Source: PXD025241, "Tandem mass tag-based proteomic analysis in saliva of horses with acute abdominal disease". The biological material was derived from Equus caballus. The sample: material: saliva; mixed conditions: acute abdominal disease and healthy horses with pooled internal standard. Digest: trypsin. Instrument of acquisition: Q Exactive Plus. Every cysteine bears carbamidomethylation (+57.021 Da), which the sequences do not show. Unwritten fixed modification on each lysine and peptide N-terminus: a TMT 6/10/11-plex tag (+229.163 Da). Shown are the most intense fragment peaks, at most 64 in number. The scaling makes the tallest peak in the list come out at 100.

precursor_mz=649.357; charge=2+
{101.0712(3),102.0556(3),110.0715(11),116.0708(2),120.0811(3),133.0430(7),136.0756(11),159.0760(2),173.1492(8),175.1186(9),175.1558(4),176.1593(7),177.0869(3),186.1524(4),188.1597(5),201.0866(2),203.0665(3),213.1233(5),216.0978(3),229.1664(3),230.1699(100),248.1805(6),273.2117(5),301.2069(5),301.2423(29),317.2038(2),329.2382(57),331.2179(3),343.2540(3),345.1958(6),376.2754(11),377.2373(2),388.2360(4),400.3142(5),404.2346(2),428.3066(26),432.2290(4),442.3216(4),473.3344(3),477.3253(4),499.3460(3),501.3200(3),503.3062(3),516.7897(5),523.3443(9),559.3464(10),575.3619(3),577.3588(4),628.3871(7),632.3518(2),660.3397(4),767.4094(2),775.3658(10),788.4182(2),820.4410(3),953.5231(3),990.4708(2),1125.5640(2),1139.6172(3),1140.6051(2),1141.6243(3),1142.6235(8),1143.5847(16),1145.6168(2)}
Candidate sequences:
1. DSVEDFK, probability 85%
Intensity explained: 33% | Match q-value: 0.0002 | Stretches of unproven order: none
Peak assignments: y1+ +K 376.2754 | y2+ +F 523.3443 | y4+ +ED 767.4094 | b1+ +D 345.1958 | b2+ +S 432.2290 | b4+ +VE 660.3397 | b5+ +D 775.3658 | a1+ 317.2038 | a2+ 404.2346 | a3+ 503.3062 | Imm-E 102.0556 | Imm-F 120.0811 | cleaved tag 230.1699